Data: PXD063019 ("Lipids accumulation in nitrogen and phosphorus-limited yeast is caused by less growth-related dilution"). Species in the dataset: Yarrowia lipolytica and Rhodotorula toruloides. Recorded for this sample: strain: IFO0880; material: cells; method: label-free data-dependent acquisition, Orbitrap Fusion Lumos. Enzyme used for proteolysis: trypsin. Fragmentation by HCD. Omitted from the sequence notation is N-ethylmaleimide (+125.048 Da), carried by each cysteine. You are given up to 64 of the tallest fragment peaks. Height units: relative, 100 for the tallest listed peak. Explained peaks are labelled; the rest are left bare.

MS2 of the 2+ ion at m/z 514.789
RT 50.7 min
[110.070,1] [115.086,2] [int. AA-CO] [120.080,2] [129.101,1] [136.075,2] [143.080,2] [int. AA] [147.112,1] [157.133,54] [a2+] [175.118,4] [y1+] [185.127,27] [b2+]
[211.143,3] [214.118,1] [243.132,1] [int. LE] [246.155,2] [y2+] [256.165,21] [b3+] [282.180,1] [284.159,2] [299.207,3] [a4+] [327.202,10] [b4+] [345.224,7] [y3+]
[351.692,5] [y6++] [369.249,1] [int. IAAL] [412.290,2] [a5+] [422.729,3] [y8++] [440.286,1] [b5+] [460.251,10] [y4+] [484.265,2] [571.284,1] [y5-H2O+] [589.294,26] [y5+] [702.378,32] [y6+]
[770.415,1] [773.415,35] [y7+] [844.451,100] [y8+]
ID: AIAALEDVAR, 99%
Matched intensity: 95% | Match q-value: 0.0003 | Neutral mass: 1027.563 Da | Order not fixed by the main ion series: A1-I2